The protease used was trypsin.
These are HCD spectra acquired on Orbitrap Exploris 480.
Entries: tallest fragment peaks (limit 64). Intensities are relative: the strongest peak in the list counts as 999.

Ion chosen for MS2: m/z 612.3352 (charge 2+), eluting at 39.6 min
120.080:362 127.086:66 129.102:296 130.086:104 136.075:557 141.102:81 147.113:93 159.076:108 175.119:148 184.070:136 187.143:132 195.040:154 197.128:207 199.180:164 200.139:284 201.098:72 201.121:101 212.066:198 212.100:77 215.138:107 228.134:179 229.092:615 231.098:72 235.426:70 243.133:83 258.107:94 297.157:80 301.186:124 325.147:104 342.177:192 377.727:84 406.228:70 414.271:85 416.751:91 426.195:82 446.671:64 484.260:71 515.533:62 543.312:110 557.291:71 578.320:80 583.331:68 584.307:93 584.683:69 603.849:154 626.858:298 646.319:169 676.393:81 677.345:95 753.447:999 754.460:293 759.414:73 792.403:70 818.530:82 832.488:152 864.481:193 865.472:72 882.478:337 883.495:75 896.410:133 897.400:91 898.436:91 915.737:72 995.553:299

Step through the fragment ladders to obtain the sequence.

The uncharged mass of the precursor at m/z 612.3352 (2+) is 1222.656 Da.

Reading from the C-terminal end, the y series starts at water plus a proton (19.018):
y1 147.113: +128.095 = K
y3 301.186: +154.073 = a gap that may be G + P (this step gives no order)
y4 414.271: +113.085 = L/I
y5 543.312: +129.041 = E
y7 753.447: +210.135 = a gap that may be L/I + P (this step gives no order)
y8 882.478: +129.031 = E
From: last y ion; to: whole peptide (MH+); difference: 341.19 = a gap that this step does not resolve

b series read N-terminus first; origin at a proton (1.007):
b2 229.092: +228.085 = a gap that may be M + P, or N + N (this step gives no order)
b3 342.177: +113.085 = L/I

Combined: <228.085>LE<210.135>EL<154.073>K. These steps give only the mass of each gap. Mass does not tell L from I, so L stands for either.

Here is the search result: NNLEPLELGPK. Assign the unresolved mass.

NN weighs 228.086, for the gap of 228.085.
PL weighs 210.137, for the gap of 210.135.
GP weighs 154.074, for the gap of 154.073.
Peptide mass: 1222.656 Da (calculated).

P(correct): 0.99
Ion assignments: 129.102 [y1-H2O], 130.086 [y1-NH3], 147.113 [y1], 201.098 [a2], 212.066 [b2-NH3], 229.092 [b2], 301.186 [y3], 325.147 [b3-NH3], 342.177 [b3], 414.271 [y4], 543.312 [y5], 753.447 [y7], 864.481 [y8-H2O], 865.472 [y8-NH3], 882.478 [y8]